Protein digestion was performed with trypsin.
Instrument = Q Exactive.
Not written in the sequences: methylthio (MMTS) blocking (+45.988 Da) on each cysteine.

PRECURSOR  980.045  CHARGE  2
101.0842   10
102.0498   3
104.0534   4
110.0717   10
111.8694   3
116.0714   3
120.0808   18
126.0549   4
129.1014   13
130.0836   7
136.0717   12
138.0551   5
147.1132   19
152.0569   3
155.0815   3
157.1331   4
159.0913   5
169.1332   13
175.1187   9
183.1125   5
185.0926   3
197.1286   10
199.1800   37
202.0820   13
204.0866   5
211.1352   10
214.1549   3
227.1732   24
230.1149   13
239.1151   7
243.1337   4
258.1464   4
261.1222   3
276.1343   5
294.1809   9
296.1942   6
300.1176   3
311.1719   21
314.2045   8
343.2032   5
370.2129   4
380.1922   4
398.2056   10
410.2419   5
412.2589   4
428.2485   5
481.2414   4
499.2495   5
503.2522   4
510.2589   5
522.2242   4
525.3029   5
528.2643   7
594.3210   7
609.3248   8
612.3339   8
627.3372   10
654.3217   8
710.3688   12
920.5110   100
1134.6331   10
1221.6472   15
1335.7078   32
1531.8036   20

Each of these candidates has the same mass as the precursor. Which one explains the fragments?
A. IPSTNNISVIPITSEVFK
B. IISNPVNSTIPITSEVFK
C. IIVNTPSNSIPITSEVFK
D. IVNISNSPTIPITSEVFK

Answer: B
Matching the b and y ions to the spectrum gives 5 for A, 11 for B, 6 for C and 6 for D.

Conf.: 99%
Explained peaks: 920.5110 = y8, 199.1800 = a2, 1335.7078 = y12, 227.1732 = b2, 311.1719 = int(NPV), 147.1132 = y1, 120.0808 = immonium F, 129.1014 = y1-H2O, 202.0820 = int(SN), 169.1332 = int(PV-CO), 710.3688 = y6, 1134.6331 = y10, 197.1286 = int(PV), 294.1809 = y2, 612.3339 = int(PVNSTI), 314.2045 = b3, 609.3248 = y5, 528.2643 = int(PITSE), 296.1942 = b3-H2O, 525.3029 = b5, 499.2495 = int(PVNST), 428.2485 = b4, 410.2419 = b4-H2O